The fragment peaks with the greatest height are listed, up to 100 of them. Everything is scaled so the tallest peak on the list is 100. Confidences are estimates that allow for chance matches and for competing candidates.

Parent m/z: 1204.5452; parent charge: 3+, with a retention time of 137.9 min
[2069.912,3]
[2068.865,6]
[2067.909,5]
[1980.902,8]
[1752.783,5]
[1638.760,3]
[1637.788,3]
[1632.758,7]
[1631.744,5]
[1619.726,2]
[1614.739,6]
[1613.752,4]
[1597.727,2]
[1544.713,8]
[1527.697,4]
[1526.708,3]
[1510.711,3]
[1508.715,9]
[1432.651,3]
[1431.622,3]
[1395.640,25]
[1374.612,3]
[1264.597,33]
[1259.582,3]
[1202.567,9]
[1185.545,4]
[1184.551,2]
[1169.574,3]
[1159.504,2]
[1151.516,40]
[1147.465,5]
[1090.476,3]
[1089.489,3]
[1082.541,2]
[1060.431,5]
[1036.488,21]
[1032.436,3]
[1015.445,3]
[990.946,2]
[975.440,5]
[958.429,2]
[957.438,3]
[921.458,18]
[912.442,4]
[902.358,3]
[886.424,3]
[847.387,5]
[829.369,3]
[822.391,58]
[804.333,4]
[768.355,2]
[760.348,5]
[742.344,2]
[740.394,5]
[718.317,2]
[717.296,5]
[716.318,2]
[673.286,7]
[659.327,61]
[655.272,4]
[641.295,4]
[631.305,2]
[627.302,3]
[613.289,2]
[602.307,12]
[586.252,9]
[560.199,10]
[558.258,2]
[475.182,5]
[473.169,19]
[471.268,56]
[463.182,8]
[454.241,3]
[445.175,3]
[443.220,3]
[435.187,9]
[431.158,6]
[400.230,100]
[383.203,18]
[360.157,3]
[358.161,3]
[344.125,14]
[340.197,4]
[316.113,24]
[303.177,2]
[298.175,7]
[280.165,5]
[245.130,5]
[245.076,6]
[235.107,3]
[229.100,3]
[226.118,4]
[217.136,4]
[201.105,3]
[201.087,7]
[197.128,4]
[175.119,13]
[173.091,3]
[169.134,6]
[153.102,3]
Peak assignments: 175.12 = y(1)+ +R, 303.18 = y(3)+ +GA, 400.23 = y(4)+ +P, 471.27 = y(5)+ +A, 602.31 = y(6)+ +M, 659.33 = y(7)+ +G, 822.39 = y(8)+ +Y, 921.46 = y(9)+ +V, 1036.49 = y(10)+ +D, 1151.52 = y(11)+ +D, 1264.60 = y(12)+ +L, 1395.64 = y(13)+ +M, 1508.72 = y(14)+ +L, 1752.78 = y(16)+ +DE, 1980.90 = y(18)+ +PM, 990.95 = y(18)++, 2067.91 = y(19)+ +S, 1526.71 = y(30)++, 201.09 = b(2)+ +AE, 316.11 = b(3)+ +D, 463.18 = b(4)+ +F, 760.35 = b(7)+ +PVT, 847.39 = b(8)+ +S, 975.44 = b(10)+ +GA, 1089.49 = b(11)+ +N, 1202.57 = b(12)+ +L, 1259.58 = b(13)+ +G, 1374.61 = b(14)+ +D, 1431.62 = b(15)+ +G, 1544.71 = b(16)+ +I, 1631.74 = b(17)+ +S, 383.20 = y(4)-NH3+, 454.24 = y(5)-NH3+, 445.18 = b(4)-H2O+, 641.30 = b(6)-H2O+, 742.34 = b(7)-H2O+, 829.37 = b(8)-H2O+, 957.44 = b(10)-H2O+, 1184.55 = b(12)-H2O+, 1185.55 = b(12)-NH3+, 1527.70 = b(16)-NH3+, 1613.75 = b(17)-H2O+, 1614.74 = b(17)-NH3+, 173.09 = a(2)+, 435.19 = a(4)+, 169.13 = internal PV-CO, 197.13 = internal PV, 201.11 = internal PM-CO, 226.12 = internal APG, 229.10 = internal PM, 245.08 = internal ED, 245.13 = internal FP, 280.17 = internal PVT-H2O, 298.18 = internal PVT, 344.13 = internal PMD, 358.16 = internal DEL, 360.16 = internal DFP, 431.16 = internal SPMD, 473.17 = internal PMDE, 475.18 = internal MLDD, 586.25 = internal PMDEL, 717.30 = internal PMDELM, 1632.76 = b(17)+ isotope
Suggested sequence: AEDFPVTSGANLGDGISPMDELMLDDVYGMAPGAR
ID confidence: high
Modified residues: none
Formula: C154H239N39O55S3
Error: -3.5 ppm
Intensity explained: 86%
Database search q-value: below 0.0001
Precursor neutral mass: 3610.614 Da

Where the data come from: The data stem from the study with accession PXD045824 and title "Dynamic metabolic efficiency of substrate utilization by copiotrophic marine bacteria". Species in the dataset: Alteromonas macleodii and Ruegeria pomeroyi DSS-3. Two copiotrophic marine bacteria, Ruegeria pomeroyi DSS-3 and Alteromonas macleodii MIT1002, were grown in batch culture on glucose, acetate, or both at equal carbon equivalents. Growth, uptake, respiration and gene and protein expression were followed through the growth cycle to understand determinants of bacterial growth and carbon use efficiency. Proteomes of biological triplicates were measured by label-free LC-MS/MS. Recorded for this sample: strain: DSS-3; material: cells; medium: glucose + acetate. The protease here was trypsin. The peptides were measured on Orbitrap Fusion.